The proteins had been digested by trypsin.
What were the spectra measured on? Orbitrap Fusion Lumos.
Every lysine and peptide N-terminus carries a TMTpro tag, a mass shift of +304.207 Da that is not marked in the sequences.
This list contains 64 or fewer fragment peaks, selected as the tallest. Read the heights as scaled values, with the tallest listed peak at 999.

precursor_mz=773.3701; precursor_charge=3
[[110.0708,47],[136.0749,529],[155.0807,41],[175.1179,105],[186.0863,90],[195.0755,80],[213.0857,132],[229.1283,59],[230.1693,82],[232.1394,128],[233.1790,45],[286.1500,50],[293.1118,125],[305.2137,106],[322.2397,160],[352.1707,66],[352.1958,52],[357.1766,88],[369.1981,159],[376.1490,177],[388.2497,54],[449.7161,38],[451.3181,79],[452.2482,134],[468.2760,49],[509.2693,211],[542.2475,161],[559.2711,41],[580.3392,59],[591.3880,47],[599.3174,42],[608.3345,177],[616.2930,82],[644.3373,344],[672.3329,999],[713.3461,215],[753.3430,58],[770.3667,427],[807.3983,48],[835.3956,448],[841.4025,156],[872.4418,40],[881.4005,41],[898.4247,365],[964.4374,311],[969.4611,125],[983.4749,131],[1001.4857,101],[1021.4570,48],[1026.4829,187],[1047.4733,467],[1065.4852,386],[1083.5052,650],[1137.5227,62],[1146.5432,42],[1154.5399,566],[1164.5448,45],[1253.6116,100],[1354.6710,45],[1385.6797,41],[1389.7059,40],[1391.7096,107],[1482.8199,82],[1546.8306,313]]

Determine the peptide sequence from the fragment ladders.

Given a precursor m/z of 773.3701 and a charge of 3+, the neutral mass equals 2317.088 Da.

y ions in order from the C-terminus, measured from water plus a proton (19.018):
y1 175.1179: +156.1001 = R
y2 232.1394: +57.0215 = G
y3 369.1981: +137.0587 = H
y4 559.2711: +190.0730 = W(+3.99)
y5 616.2930: +57.0219 = G
y6 713.3461: +97.0531 = P
y7 770.3667: +57.0206 = G
y8 841.4025: +71.0358 = A
y9 898.4247: +57.0222 = G
y10 969.4611: +71.0364 = A
y11 1026.4829: +57.0218 = G
y12 1083.5052: +57.0223 = G
y13 1154.5399: +71.0347 = A
y14 1253.6116: +99.0717 = V
Interval from the last y ion to the full peptide (MH+): 1064.48 = a gap (residues unknown)

b ladder (N-terminus first), start = proton (1.007):
b1 452.2482: +451.2409 = M(+15.99) with the terminal +304.21
b2 509.2693: +57.0211 = G
b3 672.3329: +163.0636 = Y
b4 835.3956: +163.0627 = Y
b5 964.4374: +129.0418 = E
b6 1065.4852: +101.0478 = T
b7 1164.5448: +99.0596 = V

The match is M[Oxidation]GYYETVAGGAGAGPGW[Trp->Kynurenin]HGR (calculated mass 2317.087 Da).

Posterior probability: 90%
Annotated peaks: 110.0708 is immonium H; 136.0749 is immonium Y; 155.0807 is GP internal; 175.1179 is y1; 186.0863 is AGG internal; 232.1394 is y2; 293.1118 is YE internal; 305.2137 is intact tag; 352.1707 is y3-NH3; 357.1766 is y6++; 369.1981 is y3; 449.7161 is y9++; 452.2482 is b1; 509.2693 is b2; 559.2711 is y4; 608.3345 is b3-CH4SO; 616.2930 is y5; 644.3373 is a3; 672.3329 is b3; 713.3461 is y6; 753.3430 is y7-NH3; 770.3667 is y7; 807.3983 is a4; 835.3956 is b4; 841.4025 is y8; 881.4005 is y9-NH3; 898.4247 is y9; 964.4374 is b5; 969.4611 is y10; 1001.4857 is b6-CH4SO; 1026.4829 is y11; 1047.4733 is b6-H2O; 1065.4852 is b6; 1083.5052 is y12; 1137.5227 is y13-NH3; 1146.5432 is b7-H2O; 1154.5399 is y13; 1164.5448 is b7; 1253.6116 is y14